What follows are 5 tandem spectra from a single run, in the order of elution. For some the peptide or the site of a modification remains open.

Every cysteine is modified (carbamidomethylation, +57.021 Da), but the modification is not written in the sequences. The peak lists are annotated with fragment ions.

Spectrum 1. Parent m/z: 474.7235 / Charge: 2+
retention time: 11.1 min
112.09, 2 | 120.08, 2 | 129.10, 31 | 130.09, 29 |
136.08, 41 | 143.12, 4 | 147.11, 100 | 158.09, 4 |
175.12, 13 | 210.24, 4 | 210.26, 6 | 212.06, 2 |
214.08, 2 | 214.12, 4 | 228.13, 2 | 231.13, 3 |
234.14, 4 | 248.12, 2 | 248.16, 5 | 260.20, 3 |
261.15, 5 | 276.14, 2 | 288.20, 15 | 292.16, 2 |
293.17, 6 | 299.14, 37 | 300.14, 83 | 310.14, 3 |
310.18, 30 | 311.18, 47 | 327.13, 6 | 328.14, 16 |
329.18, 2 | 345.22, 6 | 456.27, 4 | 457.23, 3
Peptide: unknown
Measured neutral mass: 947.432 Da

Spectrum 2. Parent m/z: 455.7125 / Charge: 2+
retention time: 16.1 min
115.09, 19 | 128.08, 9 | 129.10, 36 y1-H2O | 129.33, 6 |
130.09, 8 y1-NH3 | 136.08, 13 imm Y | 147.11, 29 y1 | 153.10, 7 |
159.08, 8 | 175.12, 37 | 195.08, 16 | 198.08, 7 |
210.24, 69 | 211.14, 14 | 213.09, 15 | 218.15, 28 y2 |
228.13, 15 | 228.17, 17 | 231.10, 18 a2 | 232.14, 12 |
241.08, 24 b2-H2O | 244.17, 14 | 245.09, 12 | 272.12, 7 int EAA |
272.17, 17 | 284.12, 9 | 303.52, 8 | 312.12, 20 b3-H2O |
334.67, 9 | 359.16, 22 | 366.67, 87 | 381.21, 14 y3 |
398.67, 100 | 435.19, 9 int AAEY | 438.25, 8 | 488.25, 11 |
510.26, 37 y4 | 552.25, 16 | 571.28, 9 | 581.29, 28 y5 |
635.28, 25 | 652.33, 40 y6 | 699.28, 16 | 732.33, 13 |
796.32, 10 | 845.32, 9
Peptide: EEAAEYAK, very high
Modified residues: none | Chemical formula: C39H59N9O16 | Share of listed intensity explained: 32% | From protein: Small ribosomal subunit protein eS6 (RPS6, P62753) | Measured neutral mass: 909.410 Da | Residues the ladder does not order: none

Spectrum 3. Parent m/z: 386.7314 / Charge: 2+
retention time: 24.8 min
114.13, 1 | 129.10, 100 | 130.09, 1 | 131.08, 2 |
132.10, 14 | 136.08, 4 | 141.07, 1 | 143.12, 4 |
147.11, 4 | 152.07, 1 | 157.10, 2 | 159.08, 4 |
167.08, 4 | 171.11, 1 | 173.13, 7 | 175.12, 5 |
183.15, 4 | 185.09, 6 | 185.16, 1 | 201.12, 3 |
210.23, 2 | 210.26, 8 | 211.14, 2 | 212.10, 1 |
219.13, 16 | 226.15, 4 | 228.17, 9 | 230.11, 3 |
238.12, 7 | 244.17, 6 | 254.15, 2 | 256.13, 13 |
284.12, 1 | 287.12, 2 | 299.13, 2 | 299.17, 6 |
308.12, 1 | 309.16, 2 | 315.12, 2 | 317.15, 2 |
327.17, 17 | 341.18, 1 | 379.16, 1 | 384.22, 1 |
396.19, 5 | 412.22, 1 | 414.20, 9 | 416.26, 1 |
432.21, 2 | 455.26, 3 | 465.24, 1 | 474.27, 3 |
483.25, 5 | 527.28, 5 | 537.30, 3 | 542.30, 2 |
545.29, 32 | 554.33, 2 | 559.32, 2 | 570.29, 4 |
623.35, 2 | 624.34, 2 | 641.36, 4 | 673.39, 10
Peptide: none found
Measured neutral mass: 771.448 Da

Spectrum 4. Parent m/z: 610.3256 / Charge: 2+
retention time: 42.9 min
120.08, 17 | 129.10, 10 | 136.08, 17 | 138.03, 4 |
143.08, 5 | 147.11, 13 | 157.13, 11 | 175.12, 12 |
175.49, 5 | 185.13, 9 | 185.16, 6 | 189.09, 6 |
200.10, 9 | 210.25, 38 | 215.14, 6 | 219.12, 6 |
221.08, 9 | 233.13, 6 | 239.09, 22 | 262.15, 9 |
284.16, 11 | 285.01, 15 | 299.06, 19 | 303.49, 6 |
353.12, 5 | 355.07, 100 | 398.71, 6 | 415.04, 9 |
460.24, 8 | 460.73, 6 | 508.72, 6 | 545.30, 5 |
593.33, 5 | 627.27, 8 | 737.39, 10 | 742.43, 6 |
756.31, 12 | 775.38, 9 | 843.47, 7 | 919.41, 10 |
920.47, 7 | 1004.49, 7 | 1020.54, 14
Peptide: no reliable match
Measured neutral mass: 1218.637 Da

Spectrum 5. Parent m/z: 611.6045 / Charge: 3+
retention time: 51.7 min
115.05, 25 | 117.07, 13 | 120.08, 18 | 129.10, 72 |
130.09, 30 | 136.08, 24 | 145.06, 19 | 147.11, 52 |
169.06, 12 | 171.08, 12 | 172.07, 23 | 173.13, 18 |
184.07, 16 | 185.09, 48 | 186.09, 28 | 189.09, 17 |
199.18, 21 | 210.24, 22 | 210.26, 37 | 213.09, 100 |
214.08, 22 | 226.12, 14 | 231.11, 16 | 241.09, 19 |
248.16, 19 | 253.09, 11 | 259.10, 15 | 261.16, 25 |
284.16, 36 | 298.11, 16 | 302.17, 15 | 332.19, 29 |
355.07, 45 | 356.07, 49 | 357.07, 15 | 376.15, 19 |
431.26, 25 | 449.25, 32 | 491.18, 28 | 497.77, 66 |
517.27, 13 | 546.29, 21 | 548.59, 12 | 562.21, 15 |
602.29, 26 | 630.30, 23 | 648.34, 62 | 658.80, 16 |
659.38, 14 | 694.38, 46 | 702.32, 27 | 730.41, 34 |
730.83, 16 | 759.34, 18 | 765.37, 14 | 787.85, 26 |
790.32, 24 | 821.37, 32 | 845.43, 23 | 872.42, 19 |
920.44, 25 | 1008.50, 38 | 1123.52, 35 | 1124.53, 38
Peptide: none found
Measured neutral mass: 1831.792 Da

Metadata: Organism(s): Homo sapiens. The digesting enzyme was trypsin. Setup: LTQ Orbitrap, HCD.